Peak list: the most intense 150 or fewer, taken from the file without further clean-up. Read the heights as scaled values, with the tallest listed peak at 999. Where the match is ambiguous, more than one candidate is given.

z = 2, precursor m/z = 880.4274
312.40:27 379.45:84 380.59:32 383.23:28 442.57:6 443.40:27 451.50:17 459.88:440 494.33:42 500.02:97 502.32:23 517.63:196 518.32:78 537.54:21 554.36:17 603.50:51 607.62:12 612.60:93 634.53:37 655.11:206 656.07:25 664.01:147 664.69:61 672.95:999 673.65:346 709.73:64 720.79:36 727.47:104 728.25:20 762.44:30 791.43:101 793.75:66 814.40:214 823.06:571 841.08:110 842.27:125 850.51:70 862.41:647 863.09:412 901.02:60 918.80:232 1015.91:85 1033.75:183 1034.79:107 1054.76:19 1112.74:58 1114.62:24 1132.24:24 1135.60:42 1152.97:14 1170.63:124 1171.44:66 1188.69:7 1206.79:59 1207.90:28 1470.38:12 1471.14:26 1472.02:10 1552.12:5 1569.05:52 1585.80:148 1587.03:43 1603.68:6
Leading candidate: DANDPVDDRHAPPGKR - 99%
Modifications: none
Elemental formula: C72H114N26O26
Precursor error: +0.3 ppm
Cleavages seen: 9 of 15
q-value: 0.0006
Source protein: Pre-mRNA-processing factor 6 (PRPF6, O94906)
Location: 39-54
Neutral mass: 1758.840 Da
Residues whose order the peaks leave open: A2-D4, P5-V6, P12-K15
Ions assigned: 459.88 y8²⁺ | 500.02 b9²⁺ | 517.63 y9²⁺ | 537.54 y5-NH3 | 607.62 y6-H2O | 612.60 b6 | 664.01 y12-H2O²⁺ | 672.95 y12²⁺ | 727.47 b7 | 762.44 y7 | 814.40 a8 or y15-H2O²⁺ | 823.06 y15²⁺ | 842.27 b8 | 918.80 y8 | 1033.75 y9 | 1034.79 y9 iso1 | 1135.60 b10 | 1188.69 b11-H2O | 1206.79 b11 | 1207.90 b11 iso1 | 1569.05 b15-NH3 | 1585.80 b15

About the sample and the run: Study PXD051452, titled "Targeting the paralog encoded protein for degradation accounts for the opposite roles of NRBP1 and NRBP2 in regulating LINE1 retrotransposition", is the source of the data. The sample comes from Homo sapiens. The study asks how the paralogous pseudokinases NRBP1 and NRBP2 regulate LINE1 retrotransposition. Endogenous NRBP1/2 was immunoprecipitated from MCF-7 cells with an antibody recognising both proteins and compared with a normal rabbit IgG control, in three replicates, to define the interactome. The digestion used trypsin. Fragments were measured at unit resolution, so match them within 0.5 m/z.